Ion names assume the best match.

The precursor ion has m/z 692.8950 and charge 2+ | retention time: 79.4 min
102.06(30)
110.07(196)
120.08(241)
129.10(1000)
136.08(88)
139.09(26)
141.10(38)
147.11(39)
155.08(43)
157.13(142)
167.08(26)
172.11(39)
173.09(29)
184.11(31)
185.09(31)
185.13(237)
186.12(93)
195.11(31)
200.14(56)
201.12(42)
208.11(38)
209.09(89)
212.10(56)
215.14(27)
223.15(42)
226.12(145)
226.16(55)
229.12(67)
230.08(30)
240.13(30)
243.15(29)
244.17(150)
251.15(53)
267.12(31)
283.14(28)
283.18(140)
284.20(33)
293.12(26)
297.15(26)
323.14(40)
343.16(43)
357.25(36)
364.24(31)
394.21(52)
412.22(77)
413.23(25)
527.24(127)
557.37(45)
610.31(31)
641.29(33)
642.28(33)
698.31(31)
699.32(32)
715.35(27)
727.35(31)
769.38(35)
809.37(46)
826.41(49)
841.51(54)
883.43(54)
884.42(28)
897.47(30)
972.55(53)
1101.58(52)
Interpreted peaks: 147.11 [y1] | 244.17 [y2] | 357.25 [y3] | 557.37 [y5] | 364.24 [y7++] | 841.51 [y8] | 972.55 [y9] | 1101.58 [y10] | 185.13 [b2] | 284.20 [b3] | 413.23 [b4] | 715.35 [b7] | 129.10 [y1-H2O] | 226.16 [y2-H2O] | 641.29 [b6-NH3] | 698.31 [b7-NH3] | 157.13 [a2] | 102.06 [Imm-E]
Suggested sequence: ALVEMNGISLLPK, very strong
PTMs: none
Formula: C62H109N15O18S
Monoisotopic mass: 1383.7796 Da
Matched intensity: 45%
Backbone bonds with an ion: 10 of 12
Precursor neutral mass: 1383.775 Da
Residues whose order the peaks leave open: A1-L2, S9-L10

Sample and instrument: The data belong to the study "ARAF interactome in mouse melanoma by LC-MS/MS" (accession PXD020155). Organism of origin: Mus musculus. Sample details: strain: NRAS-mutated mouse melanoma cells; material: cultured melanoma cells; medium: HAM F-12 with 10% fetal bovine serum; extract: anti-ARAF immunoprecipitation, on-bead tryptic digest. Peptides were produced with trypsin as the protease. Instrument: Q Exactive HF-X (fragmentation by HCD).